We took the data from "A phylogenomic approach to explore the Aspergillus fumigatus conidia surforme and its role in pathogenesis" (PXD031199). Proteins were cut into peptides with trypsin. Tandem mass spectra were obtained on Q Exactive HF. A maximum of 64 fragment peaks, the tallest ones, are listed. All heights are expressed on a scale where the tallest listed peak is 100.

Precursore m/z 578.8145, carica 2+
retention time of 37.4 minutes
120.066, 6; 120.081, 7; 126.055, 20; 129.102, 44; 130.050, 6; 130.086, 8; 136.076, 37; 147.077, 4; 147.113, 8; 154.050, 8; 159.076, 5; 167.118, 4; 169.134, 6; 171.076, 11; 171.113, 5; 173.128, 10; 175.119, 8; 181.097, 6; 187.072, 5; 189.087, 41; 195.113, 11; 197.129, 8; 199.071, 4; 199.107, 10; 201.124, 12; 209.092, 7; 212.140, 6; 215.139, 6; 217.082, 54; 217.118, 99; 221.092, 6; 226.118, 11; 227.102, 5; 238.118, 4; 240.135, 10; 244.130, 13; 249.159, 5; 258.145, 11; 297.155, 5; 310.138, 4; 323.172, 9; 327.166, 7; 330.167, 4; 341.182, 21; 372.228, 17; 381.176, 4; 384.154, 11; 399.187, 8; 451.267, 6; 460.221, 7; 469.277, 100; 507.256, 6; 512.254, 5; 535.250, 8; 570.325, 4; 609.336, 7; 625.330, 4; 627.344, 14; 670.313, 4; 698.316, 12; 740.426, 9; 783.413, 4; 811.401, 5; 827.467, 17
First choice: SEISLGTPPQK
Est. probability: 99%
PTMs: none
Calculated monoisotopic mass: 1155.6136 Da
Error: +0.8 ppm
Explained intensity: 44%
Bond coverage: 8 of 10
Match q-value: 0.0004
Residues the ladder does not order: S1-E2, P9-Q10
Fragment ions: y1 = 147.113; y3 = 372.228; y4 = 469.277; y5 = 570.325; y6 = 627.344; y7 = 740.426; y8 = 827.467; b2 = 217.082; b3 = 330.167; y1-H2O = 129.102; y1-NH3 = 130.086; y2-NH3 = 258.145; y4-H2O = 451.267; y6-H2O = 609.336; b2-H2O = 199.071; b4-H2O = 399.187; a2 = 189.087; internal-PPQ = 323.172